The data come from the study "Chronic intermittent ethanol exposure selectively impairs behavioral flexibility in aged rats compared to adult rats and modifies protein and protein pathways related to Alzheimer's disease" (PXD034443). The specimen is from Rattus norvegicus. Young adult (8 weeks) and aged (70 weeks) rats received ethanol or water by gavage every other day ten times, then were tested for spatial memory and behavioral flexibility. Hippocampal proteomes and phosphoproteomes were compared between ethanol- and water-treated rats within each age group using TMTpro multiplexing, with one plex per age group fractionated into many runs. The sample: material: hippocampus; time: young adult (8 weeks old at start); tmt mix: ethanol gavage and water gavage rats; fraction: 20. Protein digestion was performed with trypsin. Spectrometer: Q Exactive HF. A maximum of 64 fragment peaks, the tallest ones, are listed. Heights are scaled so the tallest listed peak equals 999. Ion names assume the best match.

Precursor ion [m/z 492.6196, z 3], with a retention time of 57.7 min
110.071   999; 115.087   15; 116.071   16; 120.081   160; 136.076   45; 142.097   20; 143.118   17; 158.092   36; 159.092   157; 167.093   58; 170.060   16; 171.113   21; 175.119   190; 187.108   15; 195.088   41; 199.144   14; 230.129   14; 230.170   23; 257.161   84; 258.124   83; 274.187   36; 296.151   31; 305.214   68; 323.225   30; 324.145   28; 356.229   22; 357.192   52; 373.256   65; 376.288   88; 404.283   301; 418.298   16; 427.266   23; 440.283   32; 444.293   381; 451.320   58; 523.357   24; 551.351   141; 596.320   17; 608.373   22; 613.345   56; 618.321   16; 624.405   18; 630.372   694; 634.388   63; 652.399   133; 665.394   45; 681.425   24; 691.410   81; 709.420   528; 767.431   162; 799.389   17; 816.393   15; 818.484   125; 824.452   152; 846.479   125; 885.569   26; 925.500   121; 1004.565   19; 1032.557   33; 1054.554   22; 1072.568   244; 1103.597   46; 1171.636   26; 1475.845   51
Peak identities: y(1) +R (175.119), y(2) +V (274.187), y(3) +V (373.256), y(4) +A (444.293), y(5) +W (630.372), y(6) +H (767.431), y(7) +G (824.452), y(8) +T (925.500), y(9) +F (1072.568), b(1) +(tmtpro)-V (404.283), b(2) +F (551.351), b(3) +T (652.399), b(4) +G (709.420), b(5) +H (846.479), b(6) +W (1032.557), b(7) +A (1103.597), y(1)-NH3 (158.092), y(2)-NH3 (257.161), y(3)-NH3 (356.229), y(4)-NH3 (427.266), y(5)-NH3 (613.345), y(9)-H2O (1054.554), b(3)-H2O (634.388), b(4)-H2O (691.410), a(1) (376.288), a(2) (523.357), a(3) (624.405), a(4) (681.425), a(5) (818.484), a(6) (1004.565), precursor (1475.845), int(AV-CO) (143.118), int(GH-CO) (167.093), int(AV) (171.113), int(GH) (195.088), int(VV) (199.144), int(WA-CO) (230.129), int(WA) (258.124), int(HW-CO) (296.151), int(HW) (324.145), int(WAV) (357.192), immonium H (110.071), immonium F (120.081), immonium W (159.092), intact tag (305.214)
Call: (tmtpro)-VFTGHWAVVR
Estimated confidence: firm, 99%
Formula: C64[13C]7H107N17[15N]2O15
Share of listed intensity explained: 93%
Protein match: Endonuclease/exonuclease/phosphatase family domain-containing protein 1 (Eepd1, Q5XI74)
Protein positions: 501-510
Order not shown by the fragments: none